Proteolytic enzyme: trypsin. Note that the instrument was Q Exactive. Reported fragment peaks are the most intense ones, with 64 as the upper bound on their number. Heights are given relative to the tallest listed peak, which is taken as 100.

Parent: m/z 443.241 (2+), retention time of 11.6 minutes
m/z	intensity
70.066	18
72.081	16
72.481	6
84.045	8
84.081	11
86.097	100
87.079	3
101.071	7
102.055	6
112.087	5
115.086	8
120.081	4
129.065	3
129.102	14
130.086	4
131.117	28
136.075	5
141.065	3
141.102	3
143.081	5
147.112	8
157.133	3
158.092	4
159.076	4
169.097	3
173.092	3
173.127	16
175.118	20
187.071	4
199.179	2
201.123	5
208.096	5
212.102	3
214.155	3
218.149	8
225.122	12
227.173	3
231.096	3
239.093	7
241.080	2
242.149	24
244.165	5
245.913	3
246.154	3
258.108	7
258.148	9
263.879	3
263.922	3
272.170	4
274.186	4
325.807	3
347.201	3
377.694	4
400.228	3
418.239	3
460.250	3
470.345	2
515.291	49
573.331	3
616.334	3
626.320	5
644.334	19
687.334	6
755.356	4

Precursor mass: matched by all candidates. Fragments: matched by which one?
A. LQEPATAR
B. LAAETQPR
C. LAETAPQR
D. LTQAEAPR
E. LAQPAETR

Best fit: A
Looking at matched b and y ions, we get 8 for A, 3 for B, 2 for C, 2 for D and 1 for E.

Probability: 0.99
Assignments: 86.097 = imm. L/I, 515.291 = y_5, 242.149 = b_2, 175.118 = y_1, 644.334 = y_6, 70.066 = imm. P, 225.122 = b_2-NH3, 258.148 = y_5++, 84.045 = imm. E-H2O, 101.071 = imm. Q, 258.108 = int QE, 102.055 = imm. E, 626.320 = y_6-H2O, 112.087 = imm. R-NH3, 377.694 = y_7-H2O++, 158.092 = y_1-NH3, 418.239 = y_4, 246.154 = y_2, 169.097 = int PA, 347.201 = y_3, 400.228 = y_4-H2O, 214.155 = a_2, 173.092 = int AT, 141.102 = int PA-CO